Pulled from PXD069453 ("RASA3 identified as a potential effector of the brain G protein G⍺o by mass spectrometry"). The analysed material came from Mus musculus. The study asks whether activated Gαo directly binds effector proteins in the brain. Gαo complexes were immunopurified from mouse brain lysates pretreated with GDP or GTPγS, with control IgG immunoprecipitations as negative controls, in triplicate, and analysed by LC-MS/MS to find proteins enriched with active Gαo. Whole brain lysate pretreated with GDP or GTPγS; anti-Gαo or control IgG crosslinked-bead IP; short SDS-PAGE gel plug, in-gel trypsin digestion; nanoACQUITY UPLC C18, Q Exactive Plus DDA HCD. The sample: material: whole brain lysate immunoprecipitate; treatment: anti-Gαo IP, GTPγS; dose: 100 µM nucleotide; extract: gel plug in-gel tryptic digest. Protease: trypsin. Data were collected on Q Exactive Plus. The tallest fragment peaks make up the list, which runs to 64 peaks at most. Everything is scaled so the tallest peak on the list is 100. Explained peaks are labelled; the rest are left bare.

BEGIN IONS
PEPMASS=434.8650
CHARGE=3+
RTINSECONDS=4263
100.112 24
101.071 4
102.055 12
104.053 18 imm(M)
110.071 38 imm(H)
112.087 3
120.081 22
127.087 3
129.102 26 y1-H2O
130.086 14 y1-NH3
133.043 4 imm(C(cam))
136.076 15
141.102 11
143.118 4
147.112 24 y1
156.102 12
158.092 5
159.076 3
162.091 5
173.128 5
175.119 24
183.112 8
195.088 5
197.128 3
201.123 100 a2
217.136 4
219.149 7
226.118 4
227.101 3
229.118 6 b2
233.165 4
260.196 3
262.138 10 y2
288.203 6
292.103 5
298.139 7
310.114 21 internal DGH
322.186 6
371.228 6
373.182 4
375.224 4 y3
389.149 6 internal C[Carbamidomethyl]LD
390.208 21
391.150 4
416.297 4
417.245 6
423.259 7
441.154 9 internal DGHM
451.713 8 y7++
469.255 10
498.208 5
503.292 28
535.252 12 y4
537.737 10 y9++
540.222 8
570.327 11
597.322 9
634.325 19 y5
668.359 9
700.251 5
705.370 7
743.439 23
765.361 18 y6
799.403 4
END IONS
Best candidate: DIDGHMVC[Carbamidomethyl]LDK (confident, 99%)
Formula: C53H87N15O19S2
Calculated mass: 1301.5744 Da
Precursor error: -0.9 ppm
Explained intensity: 47%
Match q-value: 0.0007
Taxon: Mus musculus
Measured neutral mass: 1301.573 Da
Order taken from the database: D1-I2, D3-G4